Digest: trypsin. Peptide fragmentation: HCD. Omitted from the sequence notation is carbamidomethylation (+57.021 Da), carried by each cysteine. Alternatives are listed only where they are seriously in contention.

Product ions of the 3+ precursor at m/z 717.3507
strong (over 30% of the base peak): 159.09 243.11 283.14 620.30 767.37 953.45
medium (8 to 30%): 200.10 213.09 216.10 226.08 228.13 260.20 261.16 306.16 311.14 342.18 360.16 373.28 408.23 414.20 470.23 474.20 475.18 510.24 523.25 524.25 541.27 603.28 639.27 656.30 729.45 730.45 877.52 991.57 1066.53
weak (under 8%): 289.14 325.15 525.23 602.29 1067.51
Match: NQVQADINNSLWFPDFNK
Confidence in the match: 0.99
Mods: none
Theoretical neutral mass: 2149.0229 Da
Error: +3.4 ppm
Backbone bonds with an ion: 11 of 17
Measured neutral mass: 2149.030 Da
Fragment ions:
mz,ion
159.09,immonium W
200.10,int. QA
213.09,int. PD
226.08,b2-NH3
228.13,int. QV
243.11,b2
261.16,y2
325.15,b3-NH3
342.18,b3
360.16,int. FPD
408.23,y3
414.20,int. VQAD
470.23,b4
474.20,int. PDFN
523.25,y4
524.25,b5-NH3
541.27,b5
602.29,y5-H2O
603.28,y5-NH3
620.30,y5
639.27,b6-NH3
656.30,b6
767.37,y6
953.45,y7